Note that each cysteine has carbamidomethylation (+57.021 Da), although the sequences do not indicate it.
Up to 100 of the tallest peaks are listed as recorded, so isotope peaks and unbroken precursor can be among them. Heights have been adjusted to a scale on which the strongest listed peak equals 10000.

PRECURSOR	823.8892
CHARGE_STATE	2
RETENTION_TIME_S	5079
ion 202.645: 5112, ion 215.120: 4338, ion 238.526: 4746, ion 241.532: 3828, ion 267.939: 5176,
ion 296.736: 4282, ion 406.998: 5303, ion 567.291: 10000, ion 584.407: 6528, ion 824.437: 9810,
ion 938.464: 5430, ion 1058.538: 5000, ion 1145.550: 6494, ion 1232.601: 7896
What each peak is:
| m/z | ion |
|---|---|
| 567.291 | y4 |
| 1058.538 | y8 |
| 1145.550 | y9 +S |
| 1232.601 | y10 +S |
Candidate: ESPTSSSFGK(lac)FSWK (very low)
Observed mass: 1645.764 Da

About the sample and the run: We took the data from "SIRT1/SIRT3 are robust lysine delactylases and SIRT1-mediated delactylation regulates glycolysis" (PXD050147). The biological source of the sample is Homo sapiens. Sample details: strain: HepG2; material: cells; health: hepatoblastoma; genotype: SIRT1 knockout; extract: lysine lactylation peptide enrichment (pan anti-Kla). Digestion: trypsin. Fragment spectra were generated by HCD and measured on Q Exactive HF.